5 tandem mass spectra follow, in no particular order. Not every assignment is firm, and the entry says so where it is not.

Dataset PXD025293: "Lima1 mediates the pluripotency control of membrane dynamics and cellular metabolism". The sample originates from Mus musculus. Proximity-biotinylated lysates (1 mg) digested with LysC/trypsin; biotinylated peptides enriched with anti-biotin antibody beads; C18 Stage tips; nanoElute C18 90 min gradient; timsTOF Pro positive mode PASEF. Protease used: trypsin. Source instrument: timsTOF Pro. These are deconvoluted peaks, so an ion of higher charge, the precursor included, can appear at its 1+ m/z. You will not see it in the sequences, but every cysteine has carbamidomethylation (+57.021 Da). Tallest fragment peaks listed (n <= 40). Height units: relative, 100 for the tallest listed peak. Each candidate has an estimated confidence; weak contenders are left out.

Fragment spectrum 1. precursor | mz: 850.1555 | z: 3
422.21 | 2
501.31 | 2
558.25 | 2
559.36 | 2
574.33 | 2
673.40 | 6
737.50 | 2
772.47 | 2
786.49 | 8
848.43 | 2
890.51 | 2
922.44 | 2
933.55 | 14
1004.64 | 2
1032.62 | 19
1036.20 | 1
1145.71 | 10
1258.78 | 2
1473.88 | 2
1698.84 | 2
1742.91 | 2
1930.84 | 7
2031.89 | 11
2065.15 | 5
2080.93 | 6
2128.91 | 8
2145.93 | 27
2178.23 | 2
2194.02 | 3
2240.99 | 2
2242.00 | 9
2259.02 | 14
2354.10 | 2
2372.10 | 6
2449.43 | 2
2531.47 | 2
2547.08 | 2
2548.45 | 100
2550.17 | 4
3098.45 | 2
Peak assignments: 501.31 = y4 | 890.51 = y7 +FLE | 2065.15 = y17 | 2178.23 = y18 +I | 2548.45 = p
Best hit: ISGLIYEETRGVLKVFLENVIR (about even, 60%)

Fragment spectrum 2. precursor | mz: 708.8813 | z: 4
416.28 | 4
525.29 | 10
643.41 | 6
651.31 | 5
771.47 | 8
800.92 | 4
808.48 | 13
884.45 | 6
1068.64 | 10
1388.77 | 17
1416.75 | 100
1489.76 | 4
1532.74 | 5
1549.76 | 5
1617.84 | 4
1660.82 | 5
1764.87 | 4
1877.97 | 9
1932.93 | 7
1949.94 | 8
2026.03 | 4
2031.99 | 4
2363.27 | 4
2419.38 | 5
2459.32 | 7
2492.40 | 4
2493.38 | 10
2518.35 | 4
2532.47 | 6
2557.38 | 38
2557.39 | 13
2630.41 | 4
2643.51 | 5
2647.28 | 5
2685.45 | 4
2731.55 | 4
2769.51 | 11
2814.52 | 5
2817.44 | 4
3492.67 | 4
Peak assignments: 525.29 = y4 | 808.48 = y7 +LGL | 1068.64 = y9 +LF | 2363.27 = y22 | 2557.39 = y24 +PP | 2685.45 = y26 +GA | 1617.84 = b17 | 1764.87 = b18 +M[+15.9949] | 1877.97 = b19 +L | 2493.38 = y24-CH4SO | 800.92 = b17-NH3++ | 1416.75 = p++
Best hit: FGAPPHAGGGIGLERVTM[+15.9949]LFLGLHNVR (highly likely, 90%)

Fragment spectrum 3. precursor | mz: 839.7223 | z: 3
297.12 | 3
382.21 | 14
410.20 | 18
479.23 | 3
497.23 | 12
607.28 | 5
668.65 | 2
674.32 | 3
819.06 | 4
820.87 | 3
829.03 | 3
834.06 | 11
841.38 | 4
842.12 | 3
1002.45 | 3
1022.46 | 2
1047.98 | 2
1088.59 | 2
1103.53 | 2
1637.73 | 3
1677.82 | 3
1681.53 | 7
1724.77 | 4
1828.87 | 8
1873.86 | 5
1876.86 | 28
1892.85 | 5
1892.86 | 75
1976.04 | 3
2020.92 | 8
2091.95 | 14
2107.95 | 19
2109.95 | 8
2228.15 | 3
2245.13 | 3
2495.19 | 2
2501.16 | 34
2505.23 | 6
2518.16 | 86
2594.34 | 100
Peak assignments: 1637.73 = y15 | 1724.77 = y16 +S | 1892.86 = y18 +PA | 2020.92 = y19 +Q | 2107.95 = y20 +S | 297.12 = b3 +[-17.0265]-QNA | 410.20 = b4 +I | 497.23 = b5 +S | 1828.87 = y18-CH4SO | 1002.45 = y19-NH3++ | 479.23 = b5-H2O | 607.28 = b6-H2O | 382.21 = a4
Best hit: [-17.0265]-QNAISQPASGSTFSHHSM[+15.9949]VSM[+15.9949]LGK (highly likely, 90%)

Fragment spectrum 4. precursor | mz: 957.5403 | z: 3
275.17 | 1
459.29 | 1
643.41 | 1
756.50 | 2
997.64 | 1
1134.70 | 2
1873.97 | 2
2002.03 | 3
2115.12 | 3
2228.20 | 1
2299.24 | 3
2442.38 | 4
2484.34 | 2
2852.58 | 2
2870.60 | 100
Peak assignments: 275.17 = y3 +GAK | 459.29 = y5 +AI | 643.41 = y7 +AL | 756.50 = y8 +L | 997.64 = y10 +QL | 1134.70 = y11 +H | 2442.38 = y23 | 1873.97 = b17 | 2002.03 = b18 +Q | 2115.12 = b19 +L | 2228.20 = b20 +L | 2299.24 = b21 +A | 2870.60 = p
Best hit: VLSEPNPRPVFGICLGHQLLALAIGAK (highly likely, 90%)

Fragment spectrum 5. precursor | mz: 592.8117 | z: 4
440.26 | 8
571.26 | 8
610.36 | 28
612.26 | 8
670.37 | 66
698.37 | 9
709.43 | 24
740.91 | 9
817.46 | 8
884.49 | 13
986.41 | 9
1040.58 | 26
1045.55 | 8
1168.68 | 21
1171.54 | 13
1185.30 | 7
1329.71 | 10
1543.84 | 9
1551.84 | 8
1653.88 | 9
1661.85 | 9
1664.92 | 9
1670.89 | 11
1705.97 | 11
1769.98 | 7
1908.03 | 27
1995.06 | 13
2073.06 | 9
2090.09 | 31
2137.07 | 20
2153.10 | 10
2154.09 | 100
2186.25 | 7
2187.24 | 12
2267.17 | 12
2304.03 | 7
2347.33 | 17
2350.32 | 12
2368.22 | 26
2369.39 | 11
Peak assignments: 670.37 = y5 | 884.49 = y7 +TL | 1040.58 = y9 +GV | 1168.68 = y10 +K | 1670.89 = y14 | 1769.98 = y15 +V | 2154.09 = y18 +CSH | 2267.17 = y19 +I | 1653.88 = y14-NH3 | 1705.97 = y15-CH4SO | 2090.09 = y18-CH4SO | 2137.07 = y18-NH3 | 1995.06 = b18-CH4SO | 2368.22 = p
Best hit: TICSHVQNM[+15.9949]IKGVTLGFRYK (highly likely, 90%)